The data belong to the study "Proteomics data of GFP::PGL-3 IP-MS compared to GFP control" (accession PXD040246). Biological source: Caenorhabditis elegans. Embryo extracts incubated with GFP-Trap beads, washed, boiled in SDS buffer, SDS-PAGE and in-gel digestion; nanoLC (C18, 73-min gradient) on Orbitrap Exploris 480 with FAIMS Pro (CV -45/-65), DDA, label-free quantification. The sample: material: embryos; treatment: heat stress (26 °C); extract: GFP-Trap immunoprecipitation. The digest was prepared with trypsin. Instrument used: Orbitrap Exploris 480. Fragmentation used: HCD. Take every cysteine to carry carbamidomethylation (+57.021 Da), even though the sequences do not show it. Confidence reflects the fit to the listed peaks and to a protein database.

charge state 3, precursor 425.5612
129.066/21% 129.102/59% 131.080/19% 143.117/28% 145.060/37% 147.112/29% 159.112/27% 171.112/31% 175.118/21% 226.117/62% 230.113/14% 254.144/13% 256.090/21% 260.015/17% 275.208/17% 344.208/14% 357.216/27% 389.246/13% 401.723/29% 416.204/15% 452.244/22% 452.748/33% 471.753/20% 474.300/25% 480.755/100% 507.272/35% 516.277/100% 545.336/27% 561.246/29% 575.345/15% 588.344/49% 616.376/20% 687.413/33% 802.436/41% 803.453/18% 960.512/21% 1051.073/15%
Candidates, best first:
1) GSVAGTDVNAQKK [0.99]
Mods: none
Formula: C52H91N17O20
Precursor mass error: -0.7 ppm
Share of listed intensity explained: 70%
Backbone bonds with an ion: 10 of 12
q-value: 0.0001
Taxon: Caenorhabditis elegans
Observed mass: 1273.662 Da
Order taken from the database: G1-S2, A10-Q11
Ion assignments:
internal AG 129.066
y1-H2O 129.102
internal VA-CO 143.117
b2 145.060
y1 147.112
internal VA 171.112
b3-H2O 226.117
internal AGT 230.113
y2 275.208
y6++ 344.208
y7++ 401.723
y8++ 452.244
y9-H2O++ 471.753
y4 474.300
y9++ 480.755
y10-H2O++ 507.272
y10++ 516.277
y5 588.344
y6 687.413
y7 802.436
y9 960.512